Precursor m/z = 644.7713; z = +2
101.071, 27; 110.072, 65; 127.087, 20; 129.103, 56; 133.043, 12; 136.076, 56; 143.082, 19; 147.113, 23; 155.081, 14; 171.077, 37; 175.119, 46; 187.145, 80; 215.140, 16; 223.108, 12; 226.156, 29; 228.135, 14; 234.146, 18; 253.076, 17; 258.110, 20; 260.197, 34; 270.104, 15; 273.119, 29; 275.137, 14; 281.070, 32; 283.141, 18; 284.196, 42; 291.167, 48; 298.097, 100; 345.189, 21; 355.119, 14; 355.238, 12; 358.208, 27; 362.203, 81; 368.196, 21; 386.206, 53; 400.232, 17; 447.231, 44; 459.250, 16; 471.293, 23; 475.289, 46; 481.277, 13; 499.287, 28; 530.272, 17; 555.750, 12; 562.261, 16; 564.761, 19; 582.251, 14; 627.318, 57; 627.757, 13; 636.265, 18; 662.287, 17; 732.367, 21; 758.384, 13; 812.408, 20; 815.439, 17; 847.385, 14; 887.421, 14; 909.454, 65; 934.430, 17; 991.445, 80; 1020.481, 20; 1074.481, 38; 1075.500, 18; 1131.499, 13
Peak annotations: 175.119 [y1]; 447.231 [y4]; 562.261 [y5]; 732.367 [y7]; 847.385 [y8]; 934.430 [y9]; 991.445 [y10]; 564.761 [y11(2+)]; 298.097 [b2]; 355.119 [b3]; 555.750 [y11-H2O(2+)]; 133.043 [a1]; 270.104 [a2]; 636.265 [parent-NH3(2+)]; 273.119 [SAN internal]; 110.072 [imm. H]
Peptide: C(cam)HGSDAVDSANR
ID confidence: firm, 99%
Next best: none in contention
PTMs: carbamidomethylation on C1
Molecular formula: C48H77N19O21S
Monoisotopic mass: 1287.5262 Da
Share of listed intensity explained: 28%
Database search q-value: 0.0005
Cleavage: one end was not made by the enzyme

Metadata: Protease for the digest: trypsin. The fragments were produced by HCD.